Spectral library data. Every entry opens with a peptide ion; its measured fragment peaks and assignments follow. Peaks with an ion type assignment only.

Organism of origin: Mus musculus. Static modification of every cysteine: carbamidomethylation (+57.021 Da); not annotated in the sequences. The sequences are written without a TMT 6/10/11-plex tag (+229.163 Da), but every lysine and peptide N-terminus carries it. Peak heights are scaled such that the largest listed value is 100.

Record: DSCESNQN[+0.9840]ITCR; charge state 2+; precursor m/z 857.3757
112.088 9 imm R-NH3
133.044 12 imm C(cam)
158.093 13 y1-NH3
175.120 48 y1
230.171 42 cleaved tag
243.110 6 int NQ
244.094 9 int QN[+0.9840]
248.071 6 int SC
262.087 19 int TC
290.082 6 int CE
318.124 35 y2-NH3
335.151 16 y2
345.199 56 b1
358.137 8 int NQN[+0.9840]
377.114 8 int SCE
404.236 16 a2
419.173 21 y3-NH3
432.231 20 b2
436.199 19 y3
445.170 8 int SNQN[+0.9840]
531.273 6 y4-H2O
549.284 100 y4
564.268 24 a3
592.263 30 b3
647.285 7 y5-NH3
664.312 11 y5
693.311 25 a4
721.306 47 b4
780.344 10 a5
790.328 9 b5-H2O
792.371 7 y6
808.339 27 b5
889.389 7 y7-NH3
894.388 8 a6
906.416 7 y7
922.382 24 b6
993.447 23 y8
1050.442 10 b7
1122.491 7 y9
1147.458 6 b8-H2O
1148.444 14 b8-NH3
1165.469 57 b8
1278.549 6 b9
1282.521 5 y10
1369.554 33 y11
Confidence in the match: confident, 99%

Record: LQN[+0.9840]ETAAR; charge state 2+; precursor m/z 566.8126
112.087 7 imm R-NH3
158.093 16 y1-NH3
175.119 46 y1
229.130 13 y2-NH3
230.171 100 cleaved tag
315.260 12 a1
343.255 14 b1
418.242 18 y4
471.314 14 b2
547.285 34 y5
586.341 36 b3
645.285 6 y6-NH3
662.313 6 y6
687.389 6 a4
715.384 21 b4
790.370 12 y7
798.420 9 b5-H2O
816.432 23 b5
887.470 14 b6
Confidence in the match: confident, 99%

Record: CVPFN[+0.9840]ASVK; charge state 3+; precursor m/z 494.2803
120.081 5 imm F
133.043 2 imm C(cam)
159.077 5 int AS
159.113 10 int SV-CO
187.072 3 int N[+0.9840]A
187.108 3 int SV
217.134 10 int PF-CO
230.171 30 cleaved tag
245.129 4 int PF
360.156 21 int PFN[+0.9840]
362.207 11 a1
376.276 86 y1
390.202 67 b1
461.275 27 a2
475.345 30 y2
489.270 100 b2
544.364 3 y3-H2O
562.377 28 y3
615.407 2 y4-H2O
633.416 11 y4
705.399 3 a4
730.432 2 y5-H2O
733.392 7 b4
748.442 7 y5
848.419 23 b5
988.477 3 b7-H2O
Confidence in the match: confident, 99%